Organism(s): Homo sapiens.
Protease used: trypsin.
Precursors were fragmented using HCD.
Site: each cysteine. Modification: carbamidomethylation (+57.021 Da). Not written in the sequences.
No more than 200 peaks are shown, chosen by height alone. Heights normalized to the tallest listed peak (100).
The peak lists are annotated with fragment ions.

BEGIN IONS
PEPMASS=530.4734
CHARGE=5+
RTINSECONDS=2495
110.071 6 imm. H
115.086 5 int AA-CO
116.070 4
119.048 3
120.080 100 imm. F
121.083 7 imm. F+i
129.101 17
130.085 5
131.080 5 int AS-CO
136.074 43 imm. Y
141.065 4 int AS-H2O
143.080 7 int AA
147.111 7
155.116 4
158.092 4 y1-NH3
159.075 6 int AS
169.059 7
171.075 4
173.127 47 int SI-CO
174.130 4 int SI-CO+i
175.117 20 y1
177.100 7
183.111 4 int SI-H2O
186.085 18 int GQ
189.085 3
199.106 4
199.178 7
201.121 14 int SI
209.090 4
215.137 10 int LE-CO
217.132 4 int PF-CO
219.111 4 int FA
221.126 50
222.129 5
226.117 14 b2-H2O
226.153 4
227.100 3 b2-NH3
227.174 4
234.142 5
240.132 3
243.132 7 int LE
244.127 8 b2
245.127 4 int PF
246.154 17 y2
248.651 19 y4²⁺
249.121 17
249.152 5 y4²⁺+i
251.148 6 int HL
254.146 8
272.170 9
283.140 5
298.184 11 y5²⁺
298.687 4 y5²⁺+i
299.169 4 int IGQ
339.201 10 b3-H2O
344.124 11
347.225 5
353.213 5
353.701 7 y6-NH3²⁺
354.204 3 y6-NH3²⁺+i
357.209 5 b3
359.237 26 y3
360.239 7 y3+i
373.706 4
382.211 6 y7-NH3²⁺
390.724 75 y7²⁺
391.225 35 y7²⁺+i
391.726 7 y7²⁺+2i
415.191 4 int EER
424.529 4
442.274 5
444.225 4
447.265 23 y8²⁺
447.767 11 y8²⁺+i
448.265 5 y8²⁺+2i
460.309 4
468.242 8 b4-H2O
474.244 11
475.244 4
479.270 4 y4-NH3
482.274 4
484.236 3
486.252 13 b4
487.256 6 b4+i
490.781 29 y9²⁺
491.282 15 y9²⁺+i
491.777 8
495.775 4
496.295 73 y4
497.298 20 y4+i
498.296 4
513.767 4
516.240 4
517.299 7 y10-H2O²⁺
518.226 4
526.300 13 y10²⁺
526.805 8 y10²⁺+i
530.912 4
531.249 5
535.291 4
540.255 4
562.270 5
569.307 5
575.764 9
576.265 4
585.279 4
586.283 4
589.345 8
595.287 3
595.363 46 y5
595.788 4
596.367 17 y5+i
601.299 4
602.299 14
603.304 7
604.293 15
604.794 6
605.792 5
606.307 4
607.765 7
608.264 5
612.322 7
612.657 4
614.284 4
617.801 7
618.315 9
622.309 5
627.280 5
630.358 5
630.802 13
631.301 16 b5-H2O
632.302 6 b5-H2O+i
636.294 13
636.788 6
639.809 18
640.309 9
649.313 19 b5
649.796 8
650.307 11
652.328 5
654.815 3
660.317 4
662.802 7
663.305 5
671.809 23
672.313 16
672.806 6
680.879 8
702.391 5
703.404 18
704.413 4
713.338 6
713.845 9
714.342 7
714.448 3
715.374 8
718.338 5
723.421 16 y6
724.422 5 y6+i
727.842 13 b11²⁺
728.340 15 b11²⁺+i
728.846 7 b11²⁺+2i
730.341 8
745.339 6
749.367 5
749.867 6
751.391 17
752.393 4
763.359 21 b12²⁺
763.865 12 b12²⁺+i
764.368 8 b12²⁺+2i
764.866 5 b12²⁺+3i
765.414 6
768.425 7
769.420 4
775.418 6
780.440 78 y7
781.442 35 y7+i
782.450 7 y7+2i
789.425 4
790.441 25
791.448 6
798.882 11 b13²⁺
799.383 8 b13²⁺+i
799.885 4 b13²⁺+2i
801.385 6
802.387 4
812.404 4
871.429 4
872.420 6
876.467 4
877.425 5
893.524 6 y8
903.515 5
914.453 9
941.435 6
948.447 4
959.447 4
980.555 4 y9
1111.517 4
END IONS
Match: DKLEYFEERPFAAASIGQVHLAR as its M+1 isotope - 90%
Calculated mass: 2646.3554 Da | Share of listed intensity explained: 59% | Bond coverage: 16 of 22 | Protein match: Atypical kinase COQ8A, mitochondrial (COQ8A, Q8NI60) | Location: 326-348